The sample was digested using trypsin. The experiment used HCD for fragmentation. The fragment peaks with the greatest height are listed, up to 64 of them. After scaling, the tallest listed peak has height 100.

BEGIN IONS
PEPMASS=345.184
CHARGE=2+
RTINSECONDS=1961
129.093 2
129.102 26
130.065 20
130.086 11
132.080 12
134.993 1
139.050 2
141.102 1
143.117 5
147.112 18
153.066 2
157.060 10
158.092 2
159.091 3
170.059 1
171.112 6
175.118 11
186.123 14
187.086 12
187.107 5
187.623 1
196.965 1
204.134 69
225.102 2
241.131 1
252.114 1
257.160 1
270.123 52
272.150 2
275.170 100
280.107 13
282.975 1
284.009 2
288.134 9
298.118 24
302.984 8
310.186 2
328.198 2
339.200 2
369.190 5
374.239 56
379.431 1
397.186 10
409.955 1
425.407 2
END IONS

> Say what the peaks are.
147.112	y_1 +K
204.134	y_2 +G
275.170	y_3 +A
374.239	y_4 +V
187.623	y_4 2+
129.102	y_1-H2O
130.086	y_1-NH3
186.123	y_2-H2O
187.107	y_2-NH3
257.160	y_3-H2O
272.150	y_5-NH3 2+
298.118	b_2-H2O
397.186	b_3-H2O
288.134	a_2
143.117	internal VA-CO
171.112	internal VA
159.091	W immonium

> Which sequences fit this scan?
EWVAGK - 0.95

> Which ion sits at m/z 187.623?
The ion at m/z 187.623 is y_4 2+, corresponding to the last 4 residues (VAGK), charge 2+.

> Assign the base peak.
m/z 275.170 is due to y_3, that is, the last 3 residues (AGK), charge 1+.